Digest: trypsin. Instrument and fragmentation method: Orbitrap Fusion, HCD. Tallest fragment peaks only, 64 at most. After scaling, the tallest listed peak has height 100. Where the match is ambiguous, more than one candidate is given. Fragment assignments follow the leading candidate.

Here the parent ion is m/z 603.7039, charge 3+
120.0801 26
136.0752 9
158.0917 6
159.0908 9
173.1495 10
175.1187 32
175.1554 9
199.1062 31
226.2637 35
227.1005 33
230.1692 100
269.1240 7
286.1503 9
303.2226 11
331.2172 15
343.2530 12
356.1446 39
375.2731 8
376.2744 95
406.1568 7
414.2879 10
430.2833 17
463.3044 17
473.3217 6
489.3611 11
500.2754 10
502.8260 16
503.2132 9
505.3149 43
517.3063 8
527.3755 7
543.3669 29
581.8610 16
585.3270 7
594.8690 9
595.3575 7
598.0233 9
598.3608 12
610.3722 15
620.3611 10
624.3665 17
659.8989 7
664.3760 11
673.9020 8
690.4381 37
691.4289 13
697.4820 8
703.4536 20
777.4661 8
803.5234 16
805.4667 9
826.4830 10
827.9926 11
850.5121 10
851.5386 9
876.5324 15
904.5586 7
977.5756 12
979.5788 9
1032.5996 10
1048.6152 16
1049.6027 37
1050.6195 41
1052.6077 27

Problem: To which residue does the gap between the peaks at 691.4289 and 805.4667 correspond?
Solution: That is a gap of 114.0378, so it matches asparagine (N) (residue mass 114.0429).

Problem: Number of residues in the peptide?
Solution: Number of residues: 12.

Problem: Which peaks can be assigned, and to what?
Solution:
| m/z | ion |
|---|---|
| 376.2744 | y1 |
| 463.3044 | y2 |
| 691.4289 | y4 |
| 805.4667 | y5 |
| 500.2754 | y6++ |
| 585.3270 | y8++ |
| 343.2530 | b1 |
| 414.2879 | b2 |
| 527.3755 | b3 |
| 697.4820 | b5 |
| 502.8260 | b7++ |
| 624.3665 | b9++ |
| 673.9020 | b10++ |
| 598.0233 | precursor-NH3+++ |
| 230.1692 | intact tag |
| 598.3608 | precursor-NH3+++ iso1 |

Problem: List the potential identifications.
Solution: (+229.16)-LAILGIH(+57.02)NEVSK(+229.16)
Match probability: 90%
Other candidates: none found

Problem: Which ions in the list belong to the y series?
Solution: y1, y2, y4, y5, y6 and y8.

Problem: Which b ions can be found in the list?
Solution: b1, b2, b3, b5, b7, b9 and b10.

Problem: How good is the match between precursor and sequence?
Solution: The calculated m/z comes out at 603.7048, for an error of -1.5 ppm.

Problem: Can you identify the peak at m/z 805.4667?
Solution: The peak at m/z 805.4667 is y5: the last 5 residues (NEVSK), charge 1+.